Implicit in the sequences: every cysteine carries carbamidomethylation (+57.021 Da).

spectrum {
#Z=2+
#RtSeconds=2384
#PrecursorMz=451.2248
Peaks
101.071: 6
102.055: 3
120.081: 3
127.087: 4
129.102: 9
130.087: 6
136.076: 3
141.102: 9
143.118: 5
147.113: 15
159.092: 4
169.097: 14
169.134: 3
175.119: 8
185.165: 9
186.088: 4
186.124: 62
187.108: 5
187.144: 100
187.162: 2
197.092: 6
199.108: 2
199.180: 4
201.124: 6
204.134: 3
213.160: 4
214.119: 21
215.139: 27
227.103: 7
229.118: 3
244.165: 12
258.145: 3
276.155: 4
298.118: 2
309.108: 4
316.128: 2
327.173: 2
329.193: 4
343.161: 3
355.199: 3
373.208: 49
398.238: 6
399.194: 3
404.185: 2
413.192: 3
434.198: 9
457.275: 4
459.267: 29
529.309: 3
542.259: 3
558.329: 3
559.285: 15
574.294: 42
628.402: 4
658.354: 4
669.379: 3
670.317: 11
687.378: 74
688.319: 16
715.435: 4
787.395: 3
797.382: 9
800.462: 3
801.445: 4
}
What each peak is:
147.113  y1
276.155  y2
373.208  y3
559.285  y4
787.395  y6
214.119  b2
343.161  b3
129.102  y1-H2O
130.087  y1-NH3
258.145  y2-H2O
355.199  y3-H2O
542.259  y4-NH3
670.317  y5-H2O
197.092  b2-NH3
186.124  a2
102.055  immonium E
159.092  immonium W
Peptide: NVEWPEK
Probability correct: 99%
PTMs: none
Molecular formula: C41H60N10O13
Precursor error: +1.0 ppm
Share of listed intensity explained: 31%
Cleavages seen: 6 of 6
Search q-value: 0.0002
Organism: Marchantia polymorpha
Measured neutral mass: 900.435 Da
Order taken from the database: none

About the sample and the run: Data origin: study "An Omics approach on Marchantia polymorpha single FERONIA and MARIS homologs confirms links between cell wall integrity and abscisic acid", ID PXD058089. Derived from Marchantia polymorpha. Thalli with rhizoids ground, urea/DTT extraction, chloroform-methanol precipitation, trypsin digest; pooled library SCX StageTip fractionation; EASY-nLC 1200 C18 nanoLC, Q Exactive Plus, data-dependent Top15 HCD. Experimental condition: run type: fraction series; material: thallus with rhizoids; pooled conditions: Tak-1, Tak-2, Mpfer-1, Mpmri-1; extract: strong cation exchange fractionation; fraction: SCX fraction 6. Digested with trypsin. Fragmentation by HCD; spectra measured on Q Exactive Plus.